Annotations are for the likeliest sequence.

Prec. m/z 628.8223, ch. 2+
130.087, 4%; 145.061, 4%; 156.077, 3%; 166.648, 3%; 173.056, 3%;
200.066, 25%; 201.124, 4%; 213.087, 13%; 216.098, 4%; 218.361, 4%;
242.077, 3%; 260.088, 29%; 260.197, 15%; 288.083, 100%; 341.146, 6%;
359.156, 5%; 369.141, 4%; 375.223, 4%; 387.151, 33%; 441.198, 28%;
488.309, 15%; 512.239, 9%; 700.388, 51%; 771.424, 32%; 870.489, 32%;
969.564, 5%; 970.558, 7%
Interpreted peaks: {"130.087": "y1-NH3+", "145.061": "a1+", "173.056": "b1+", "213.087": "int PD", "260.088": "a2+", "260.197": "y2+", "288.083": "b2+", "359.156": "a3+", "369.141": "b3-H2O+", "375.223": "y3+", "387.151": "b3+", "441.198": "int PDLD", "488.309": "y4+", "700.388": "y6+", "771.424": "y7+", "870.489": "y8+", "969.564": "y9+"}
Leading candidate: [Carbamidomethyl]-DDVVAPDLDLK 80%; D[Carbamidomethyl]DVVAPDLDLK 5%; something unlisted 15%
Species: Mus musculus
Precursor neutral mass: 1255.630 Da

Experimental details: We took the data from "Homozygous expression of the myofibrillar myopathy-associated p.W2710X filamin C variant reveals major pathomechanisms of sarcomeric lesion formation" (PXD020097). Organism(s): Mus musculus. Recorded for this sample: material: soleus muscle fiber sarcoplasm, laser-microdissected; extract: tryptic digest. Enzymatic digestion was performed using trypsin. Mass spectrometer used: Q Exactive.